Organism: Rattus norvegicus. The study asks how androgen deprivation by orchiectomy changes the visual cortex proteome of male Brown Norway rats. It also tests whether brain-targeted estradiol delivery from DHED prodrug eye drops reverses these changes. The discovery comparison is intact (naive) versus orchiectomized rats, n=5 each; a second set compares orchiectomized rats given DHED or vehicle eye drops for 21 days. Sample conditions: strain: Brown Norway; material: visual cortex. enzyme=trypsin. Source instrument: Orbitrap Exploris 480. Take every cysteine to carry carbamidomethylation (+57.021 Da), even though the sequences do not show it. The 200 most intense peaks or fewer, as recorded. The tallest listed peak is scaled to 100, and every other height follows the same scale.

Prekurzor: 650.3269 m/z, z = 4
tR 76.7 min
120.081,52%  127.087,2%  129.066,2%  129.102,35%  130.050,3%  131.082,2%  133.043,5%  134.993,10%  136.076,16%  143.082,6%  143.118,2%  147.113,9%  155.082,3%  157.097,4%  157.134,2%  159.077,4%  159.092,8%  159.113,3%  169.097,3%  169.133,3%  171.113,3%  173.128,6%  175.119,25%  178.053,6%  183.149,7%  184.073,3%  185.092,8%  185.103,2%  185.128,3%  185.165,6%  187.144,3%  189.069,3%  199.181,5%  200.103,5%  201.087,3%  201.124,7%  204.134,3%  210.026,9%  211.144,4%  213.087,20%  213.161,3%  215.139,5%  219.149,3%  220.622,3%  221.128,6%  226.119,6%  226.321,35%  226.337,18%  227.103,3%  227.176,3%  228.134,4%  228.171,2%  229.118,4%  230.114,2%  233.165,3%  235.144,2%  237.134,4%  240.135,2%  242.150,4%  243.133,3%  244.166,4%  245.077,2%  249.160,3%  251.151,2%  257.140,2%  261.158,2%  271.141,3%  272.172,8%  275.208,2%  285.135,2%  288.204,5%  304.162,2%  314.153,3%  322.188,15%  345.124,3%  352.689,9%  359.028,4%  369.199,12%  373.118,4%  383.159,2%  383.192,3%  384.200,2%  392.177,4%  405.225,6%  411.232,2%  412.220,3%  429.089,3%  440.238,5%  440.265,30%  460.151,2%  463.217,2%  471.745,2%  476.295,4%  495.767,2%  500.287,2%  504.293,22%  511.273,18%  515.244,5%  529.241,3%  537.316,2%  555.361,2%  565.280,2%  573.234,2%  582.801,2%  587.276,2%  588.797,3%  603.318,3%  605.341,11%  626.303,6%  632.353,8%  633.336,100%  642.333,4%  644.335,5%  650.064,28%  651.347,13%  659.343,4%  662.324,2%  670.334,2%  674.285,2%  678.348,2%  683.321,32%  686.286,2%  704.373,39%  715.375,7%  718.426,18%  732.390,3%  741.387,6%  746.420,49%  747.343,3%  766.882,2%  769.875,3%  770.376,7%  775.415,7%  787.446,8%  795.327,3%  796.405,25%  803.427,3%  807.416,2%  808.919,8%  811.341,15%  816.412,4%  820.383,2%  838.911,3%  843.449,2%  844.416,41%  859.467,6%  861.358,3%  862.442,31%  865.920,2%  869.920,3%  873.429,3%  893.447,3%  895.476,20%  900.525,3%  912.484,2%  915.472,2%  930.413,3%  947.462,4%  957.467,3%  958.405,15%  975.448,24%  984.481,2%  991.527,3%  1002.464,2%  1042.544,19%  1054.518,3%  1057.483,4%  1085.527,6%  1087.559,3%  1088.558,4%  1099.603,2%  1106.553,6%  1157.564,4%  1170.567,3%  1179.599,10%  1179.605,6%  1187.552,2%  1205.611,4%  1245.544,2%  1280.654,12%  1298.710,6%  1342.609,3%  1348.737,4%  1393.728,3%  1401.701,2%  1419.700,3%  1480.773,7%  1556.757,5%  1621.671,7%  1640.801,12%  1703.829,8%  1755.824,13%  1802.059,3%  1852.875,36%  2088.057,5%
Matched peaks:
m/z 175.119: y1
m/z 369.199: y3
m/z 185.103: y3^2
m/z 440.238: y4
m/z 220.622: y4^2
m/z 511.273: y5
m/z 626.303: y6
m/z 683.321: y7
m/z 796.405: y8
m/z 895.476: y9
m/z 1042.544: y10
m/z 1179.599: y11
m/z 1280.654: y12
m/z 1393.728: y13
m/z 1480.773: y14
m/z 1640.801: y15
m/z 1755.824: y16
m/z 1852.875: y17
m/z 405.225: b3
m/z 504.293: b4
m/z 633.336: b5
m/z 746.420: b6
m/z 1419.700: b12
m/z 1556.757: b13
m/z 1703.829: b14
m/z 1187.552: b10-H2O
m/z 769.875: b13-H2O^2
m/z 1106.553: b20-H2O^2
m/z 476.295: a4
m/z 605.341: a5
m/z 718.426: a6
m/z 129.066: int AG
m/z 143.082: int AA
m/z 143.118: int LG-CO
m/z 171.113: int LG
m/z 173.128: int TV-CO
m/z 183.149: int LP-CO
m/z 185.092: int PD-CO
m/z 185.165: int VL-CO
m/z 187.144: int LT-CO
m/z 200.103: int AAG
m/z 201.124: int TV
m/z 211.144: int LP
m/z 213.087: int PD
m/z 213.161: int VL
m/z 215.139: int LT
m/z 229.118: int VE
m/z 243.133: int EL
m/z 257.140: int HF-CO
m/z 285.135: int HF
m/z 373.118: int PDC
m/z 460.151: int PDCS
m/z 573.234: int PDCSL
m/z 674.285: int PDCSLT
m/z 120.081: immonium F
m/z 133.043: immonium C(cam)
Assignment: RFTVELPDCSLTHFVLGDAAGHR - 99%
PTMs: only the fixed ones; Chemical formula: C114H176N34O34S; Calculated mass: 2597.2809 Da; Cleavages seen: 19 of 22; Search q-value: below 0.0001; Source protein: UMP-CMP kinase 2, mitochondrial (Cmpk2, D3ZC63); Location: 36-58; Neutral mass: 2597.278 Da; Residues the ladder does not order: R1-T3, G21-H22
Looks chimeric with: SRADLTAEMISAPLGDFR, 3+, precursor 650.66. Ions: y2 322.188, b6 644.335, y6 704.373, b7 715.375, y7 775.415, b8 844.416, y8 862.442